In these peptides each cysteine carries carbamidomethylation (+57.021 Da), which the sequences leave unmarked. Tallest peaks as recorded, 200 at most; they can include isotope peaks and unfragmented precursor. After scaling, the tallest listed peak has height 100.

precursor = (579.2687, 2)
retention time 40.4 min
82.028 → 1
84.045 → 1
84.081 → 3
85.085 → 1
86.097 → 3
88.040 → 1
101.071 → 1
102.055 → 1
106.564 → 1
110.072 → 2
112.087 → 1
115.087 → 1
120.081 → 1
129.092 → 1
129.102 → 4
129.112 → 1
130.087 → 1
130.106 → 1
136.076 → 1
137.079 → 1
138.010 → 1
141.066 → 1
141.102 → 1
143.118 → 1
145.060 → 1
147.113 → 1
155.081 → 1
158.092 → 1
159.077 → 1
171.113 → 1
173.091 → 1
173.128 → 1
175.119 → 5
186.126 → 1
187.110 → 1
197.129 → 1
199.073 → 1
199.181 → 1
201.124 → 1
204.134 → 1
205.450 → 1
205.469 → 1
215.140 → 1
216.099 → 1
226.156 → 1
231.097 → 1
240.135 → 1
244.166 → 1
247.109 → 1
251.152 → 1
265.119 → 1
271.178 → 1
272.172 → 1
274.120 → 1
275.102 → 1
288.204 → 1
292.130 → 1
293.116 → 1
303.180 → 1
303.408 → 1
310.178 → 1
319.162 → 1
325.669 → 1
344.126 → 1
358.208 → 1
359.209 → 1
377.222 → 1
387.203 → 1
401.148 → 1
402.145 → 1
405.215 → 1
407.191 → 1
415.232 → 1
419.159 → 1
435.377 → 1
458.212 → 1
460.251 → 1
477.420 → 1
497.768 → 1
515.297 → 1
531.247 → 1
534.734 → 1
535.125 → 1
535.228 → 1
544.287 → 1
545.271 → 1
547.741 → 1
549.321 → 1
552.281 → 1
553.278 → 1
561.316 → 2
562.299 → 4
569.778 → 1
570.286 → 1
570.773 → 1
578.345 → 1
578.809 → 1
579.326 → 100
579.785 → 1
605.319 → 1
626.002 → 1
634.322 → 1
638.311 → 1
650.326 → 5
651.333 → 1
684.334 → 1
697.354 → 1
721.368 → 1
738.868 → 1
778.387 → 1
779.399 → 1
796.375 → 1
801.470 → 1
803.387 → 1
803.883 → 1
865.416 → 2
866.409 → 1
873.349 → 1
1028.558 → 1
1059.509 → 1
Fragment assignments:
immonium E-H2O	84.045
immonium Q	101.071
a1	102.055
immonium R-NH3	112.087
immonium Y	136.076
immonium Y M+1	137.079
y1-NH3	158.092
y1	175.119
internal SGA	216.099
a2	265.119
b2-H2O	275.102
b2	293.116
y2	303.180
y5++	325.669
b4-H2O	419.159
y4	553.278
y5	650.326
y5 M+1	651.333
y6	721.368
y7	778.387
y8	865.416
Interpretation: EYSGAPYSQR 0.99
Calculated mass: 1156.5149 Da; Backbone bonds with an ion: 7 of 9; From protein: Caprin-2 (CAPRIN2, Q6IMN6)

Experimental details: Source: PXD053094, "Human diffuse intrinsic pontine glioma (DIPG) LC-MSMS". The sample was obtained from Homo sapiens. Experimental condition: material: anti-Flag immunoprecipitate from whole-cell lysate; extract: Flag affinity pull-down, SDS-PAGE gel bands. Proteins were digested with trypsin. The spectra come from Q Exactive HF, and fragmentation was by HCD.